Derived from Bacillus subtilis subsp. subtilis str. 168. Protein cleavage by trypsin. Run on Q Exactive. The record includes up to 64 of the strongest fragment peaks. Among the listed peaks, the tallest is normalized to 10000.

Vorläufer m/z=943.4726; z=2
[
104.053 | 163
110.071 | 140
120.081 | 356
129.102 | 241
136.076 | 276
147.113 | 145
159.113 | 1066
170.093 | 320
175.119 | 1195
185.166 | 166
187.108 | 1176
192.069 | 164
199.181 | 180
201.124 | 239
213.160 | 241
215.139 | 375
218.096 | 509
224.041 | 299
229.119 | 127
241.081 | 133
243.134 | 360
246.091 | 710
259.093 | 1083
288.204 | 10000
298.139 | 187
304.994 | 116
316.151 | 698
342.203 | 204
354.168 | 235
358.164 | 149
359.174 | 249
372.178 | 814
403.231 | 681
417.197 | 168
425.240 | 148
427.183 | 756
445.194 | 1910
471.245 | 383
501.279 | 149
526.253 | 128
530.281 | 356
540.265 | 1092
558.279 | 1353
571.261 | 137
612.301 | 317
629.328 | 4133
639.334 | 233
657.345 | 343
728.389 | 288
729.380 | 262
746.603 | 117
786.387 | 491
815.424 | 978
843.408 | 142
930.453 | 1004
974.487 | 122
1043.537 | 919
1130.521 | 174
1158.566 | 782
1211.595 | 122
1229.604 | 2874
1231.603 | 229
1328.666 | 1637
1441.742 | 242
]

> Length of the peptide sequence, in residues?
17 residues in total.

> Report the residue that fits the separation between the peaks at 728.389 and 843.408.
Observed 115.019, residue mass 115.027, matched to aspartate (D).

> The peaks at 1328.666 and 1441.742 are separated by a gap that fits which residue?
They sit 113.076 apart, and that matches leucine or isoleucine (L/I) (residue mass 113.084).

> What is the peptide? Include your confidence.
SVEELVADLDSVPEN[Deamidated]IR
Est. probability: 99%

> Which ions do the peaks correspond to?
288.204 (y2) | 629.328 (y5) | 1229.604 (y11) | 445.194 (b4) | 1328.666 (y12) | 558.279 (b5) | 175.119 (y1) | 187.108 (b2) | 540.265 (b5-H2O) | 259.093 (EE internal) | 159.113 (a2) | 930.453 (y8) | 815.424 (y7) | 1043.537 (y9) | 372.178 (EEL internal) | 1158.566 (b11) | 427.183 (b4-H2O) | 316.151 (b3) | 403.231 (y3) | 471.245 (VEEL internal) | 215.139 (EL-CO internal) | 243.134 (EL internal) | 530.281 (a5) | 657.345 (b6) | 612.301 (y5-NH3) | 728.389 (b7) | 1441.742 (y13) | 213.160 (LV internal) | 201.124 (VE-CO internal) | 354.168 (EEL-H2O internal) | 639.334 (b6-H2O) | 342.203 (ELV internal) | 298.139 (b3-H2O) | 417.197 (a4) | 185.166 (LV-CO internal) | 358.164 (VEE internal) | 843.408 (b8) | 241.081 (EE-H2O internal) | 229.119 (VE internal) | 1211.595 (y11-H2O)

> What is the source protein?
Superoxide dismutase [Mn] (sodA, P54375), residues 53 to 69.

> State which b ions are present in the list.
b2, b3, b4, b5, b6, b7, b8 and b11.